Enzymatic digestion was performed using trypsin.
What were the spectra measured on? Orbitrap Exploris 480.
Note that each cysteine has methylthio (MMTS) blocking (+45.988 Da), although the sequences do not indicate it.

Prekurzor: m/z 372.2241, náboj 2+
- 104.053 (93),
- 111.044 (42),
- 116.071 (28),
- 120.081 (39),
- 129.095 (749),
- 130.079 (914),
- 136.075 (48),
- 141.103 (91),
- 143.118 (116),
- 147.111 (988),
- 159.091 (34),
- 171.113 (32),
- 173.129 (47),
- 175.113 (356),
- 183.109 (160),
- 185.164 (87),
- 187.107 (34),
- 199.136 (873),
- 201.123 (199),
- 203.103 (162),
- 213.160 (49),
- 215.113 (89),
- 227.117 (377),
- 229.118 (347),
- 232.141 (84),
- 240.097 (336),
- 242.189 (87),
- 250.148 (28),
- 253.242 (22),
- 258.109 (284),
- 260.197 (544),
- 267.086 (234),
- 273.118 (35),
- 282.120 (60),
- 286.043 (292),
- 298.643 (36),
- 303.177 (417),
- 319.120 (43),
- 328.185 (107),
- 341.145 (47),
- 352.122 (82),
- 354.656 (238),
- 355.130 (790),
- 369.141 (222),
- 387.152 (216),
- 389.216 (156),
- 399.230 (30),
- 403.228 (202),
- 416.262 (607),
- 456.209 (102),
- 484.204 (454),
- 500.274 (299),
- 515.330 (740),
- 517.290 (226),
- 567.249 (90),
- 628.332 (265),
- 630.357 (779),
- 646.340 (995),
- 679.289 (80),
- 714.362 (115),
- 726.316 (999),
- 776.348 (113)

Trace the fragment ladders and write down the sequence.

Precursor m/z 372.2241 at 2+ works out to 742.434 Da neutral mass.

y series, C-terminal residue first, counted from water plus a proton (19.018):
y2 232.141: +213.123 = a mass that would fit G + R, or N + V
y3 303.177: +71.036 = A
y4 416.262: +113.085 = L/I
y5 515.330: +99.068 = V
y6 630.357: +115.027 = D
Intact peptide (MH+) less the final y ion: 113.08 = L/I

From a start of one proton (1.007), the b ions read from the N-terminal end:
b2 229.118: +228.111 = a mass that would fit D + L/I, or E + V, or M + P
b3 328.185: +99.067 = V

Sequence with mass gaps: LDVLA(213.123 Da). Mass does not tell L from I, so L stands for either.

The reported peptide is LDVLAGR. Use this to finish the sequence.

- GR: calculated 213.123, observed 213.123
Whole peptide: calculated 742.434 Da, measured 742.434.

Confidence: firm, 98%
Interpreted peaks: 201.123: a2, 215.113: y2-NH3, 229.118: b2, 232.141: y2, 303.177: y3, 328.185: b3, 399.230: y4-NH3, 416.262: y4, 515.330: y5, 630.357: y6